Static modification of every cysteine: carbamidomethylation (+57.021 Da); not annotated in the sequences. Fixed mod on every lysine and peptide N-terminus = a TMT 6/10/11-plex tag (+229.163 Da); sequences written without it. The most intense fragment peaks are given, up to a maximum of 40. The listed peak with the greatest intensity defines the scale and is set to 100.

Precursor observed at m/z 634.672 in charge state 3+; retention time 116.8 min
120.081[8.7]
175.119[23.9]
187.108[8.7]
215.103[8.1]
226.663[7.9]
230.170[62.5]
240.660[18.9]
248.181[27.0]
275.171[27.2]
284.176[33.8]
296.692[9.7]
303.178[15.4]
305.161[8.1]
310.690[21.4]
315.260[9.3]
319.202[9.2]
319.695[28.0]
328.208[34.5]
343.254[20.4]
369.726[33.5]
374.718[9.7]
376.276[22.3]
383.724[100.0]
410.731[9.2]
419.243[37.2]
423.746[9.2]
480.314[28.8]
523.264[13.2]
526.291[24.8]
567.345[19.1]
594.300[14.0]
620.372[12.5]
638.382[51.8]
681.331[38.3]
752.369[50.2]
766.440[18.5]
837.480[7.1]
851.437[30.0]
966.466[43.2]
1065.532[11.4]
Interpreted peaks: 175.119 -> y1 +R | 523.264 -> y4 +SNF | 594.300 -> y5 +A | 681.331 -> y6 +S | 752.369 -> y7 +A | 851.437 -> y8 +V | 966.466 -> y9 +D | 1065.532 -> y10 +V | 343.254 -> b1 +L | 480.314 -> b2 +H | 240.660 -> b2²⁺ | 567.345 -> b3 +S | 284.176 -> b3²⁺ | 638.382 -> b4 +A | 319.695 -> b4²⁺ | 766.440 -> b5 +Q | 383.724 -> b5²⁺ | 837.480 -> b6 +A | 419.243 -> b6²⁺ | 526.291 -> b8²⁺ +VD | 305.161 -> y2-NH3 | 275.171 -> b3-H2O²⁺ | 620.372 -> b4-H2O | 310.690 -> b4-H2O²⁺ | 374.718 -> b5-H2O²⁺ | 410.731 -> b6-NH3²⁺ | 315.260 -> a1 | 187.108 -> VD-CO internal | 215.103 -> VD internal | 120.081 -> immonium F | 230.170 -> intact tag
Likeliest peptide: LHSAQAVDVASASNFR
Confidence in the match: 99%
Modifications: only the fixed ones; Calculated mass: 1900.9958 Da; Backbone bonds with an ion: 13 of 15

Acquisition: This sample is of Homo sapiens origin. Sample details: material: lung tissue; clinical group: never-smoker lung adenocarcinoma without EGFR or ALK alteration; extract: tryptic peptides, high-pH reversed-phase fraction, global proteome; fraction: 20. The protease used was trypsin. Instrument = Q Exactive; fragmentation = HCD.